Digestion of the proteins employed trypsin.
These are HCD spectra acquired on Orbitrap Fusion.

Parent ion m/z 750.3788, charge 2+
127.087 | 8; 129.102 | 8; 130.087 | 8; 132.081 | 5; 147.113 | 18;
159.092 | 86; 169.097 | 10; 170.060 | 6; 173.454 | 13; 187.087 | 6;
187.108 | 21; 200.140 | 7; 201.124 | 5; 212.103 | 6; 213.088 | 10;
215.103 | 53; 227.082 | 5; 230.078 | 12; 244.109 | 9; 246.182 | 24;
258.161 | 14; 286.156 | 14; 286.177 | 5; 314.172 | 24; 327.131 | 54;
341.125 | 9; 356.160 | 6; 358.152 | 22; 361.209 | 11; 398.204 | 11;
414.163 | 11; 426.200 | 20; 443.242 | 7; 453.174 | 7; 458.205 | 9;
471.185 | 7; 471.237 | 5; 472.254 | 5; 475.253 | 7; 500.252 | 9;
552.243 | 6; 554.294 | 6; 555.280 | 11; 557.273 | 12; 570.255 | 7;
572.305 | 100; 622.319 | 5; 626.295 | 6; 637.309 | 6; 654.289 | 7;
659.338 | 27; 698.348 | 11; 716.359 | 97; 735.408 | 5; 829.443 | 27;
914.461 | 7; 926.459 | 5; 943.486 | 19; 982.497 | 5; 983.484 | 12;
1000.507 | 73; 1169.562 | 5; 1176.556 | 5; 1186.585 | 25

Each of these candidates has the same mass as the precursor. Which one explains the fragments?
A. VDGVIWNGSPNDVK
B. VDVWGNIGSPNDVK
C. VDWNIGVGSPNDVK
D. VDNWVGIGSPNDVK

Answer: B

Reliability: 0.99
Annotation: 147.113 [y1] | 246.182 [y2] | 361.209 [y3] | 475.253 [y4] | 572.305 [y5] | 659.338 [y6] | 716.359 [y7] | 829.443 [y8] | 943.486 [y9] | 1000.507 [y10] | 1186.585 [y11] | 215.103 [b2] | 314.172 [b3] | 500.252 [b4] | 557.273 [b5] | 129.102 [y1-H2O] | 130.087 [y1-NH3] | 554.294 [y5-H2O] | 555.280 [y5-NH3] | 698.348 [y7-H2O] | 926.459 [y9-NH3] | 982.497 [y10-H2O] | 983.484 [y10-NH3] | 1169.562 [y11-NH3] | 654.289 [b6-NH3] | 187.108 [a2] | 286.177 [a3] | 472.254 [a4] | 212.103 [PN internal] | 230.078 [ND internal] | 244.109 [WG internal] | 258.161 [VW-CO internal] | 286.156 [VW internal] | 327.131 [PND internal] | 358.152 [WGN internal] | 414.163 [SPND internal] | 426.200 [PNDV internal] | 458.205 [DVWG internal] | 471.237 [WGNI internal] | 159.092 [imm(W)]